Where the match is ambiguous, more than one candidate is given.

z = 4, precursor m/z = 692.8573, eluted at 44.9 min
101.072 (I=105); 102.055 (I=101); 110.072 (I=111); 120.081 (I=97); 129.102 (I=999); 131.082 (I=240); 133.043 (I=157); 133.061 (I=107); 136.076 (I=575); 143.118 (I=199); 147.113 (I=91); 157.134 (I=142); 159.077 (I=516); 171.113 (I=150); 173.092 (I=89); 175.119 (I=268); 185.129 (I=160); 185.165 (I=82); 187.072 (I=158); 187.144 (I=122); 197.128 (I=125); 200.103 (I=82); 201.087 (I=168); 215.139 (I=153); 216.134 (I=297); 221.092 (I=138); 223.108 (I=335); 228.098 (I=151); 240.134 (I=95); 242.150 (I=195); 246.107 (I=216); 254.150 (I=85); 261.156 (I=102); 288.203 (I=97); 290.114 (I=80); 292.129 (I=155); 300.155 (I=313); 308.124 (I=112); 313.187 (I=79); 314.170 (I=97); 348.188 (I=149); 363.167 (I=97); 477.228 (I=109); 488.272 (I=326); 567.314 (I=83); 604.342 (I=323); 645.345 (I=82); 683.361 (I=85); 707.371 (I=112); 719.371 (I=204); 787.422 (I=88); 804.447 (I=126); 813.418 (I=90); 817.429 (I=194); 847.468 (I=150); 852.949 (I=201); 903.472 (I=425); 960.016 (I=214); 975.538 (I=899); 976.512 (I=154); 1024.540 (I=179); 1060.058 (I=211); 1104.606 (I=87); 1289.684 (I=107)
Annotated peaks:
175.119  y(1)
604.342  y(6)
719.371  y(7)
847.468  y(8)
976.512  y(9)
1104.606  y(10)
1289.684  y(12)
645.345  y(12)^2+
817.429  y(15)^2+
852.949  y(16)^2+
903.472  y(17)^2+
960.016  y(18)^2+
1024.540  y(19)^2+
683.361  y(19)^3+
1060.058  y(20)^2+
787.422  y(23)^3+
159.077  b(2)
246.107  b(3)
228.098  b(3)-H2O
131.082  a(2)
242.150  GAL internal
290.114  GSY-H2O internal
292.129  YGA internal
308.124  GSY internal
313.187  GALA internal
314.170  LAE internal
101.072  Q immonium
102.055  E immonium
136.076  Y immonium
Interpretation: TGSYGALAEITASKEGQKEKDTAGVTR
ID confidence: 0.99
PTMs: none
Bonds covered: 16 of 26
Neutral mass: 2767.400 Da
Order taken from the database: T1-G2, G5-L7, S13-E15, G16-Q17, T22-T26

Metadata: Species of origin: Homo sapiens. Sample conditions: material: peripheral blood mononuclear cells; treatment: inflammatory stimulation plus dexamethasone; extract: nuclear proteins; method: Q Exactive LC-MS/MS. Cleaved with trypsin. Fragmentation by HCD.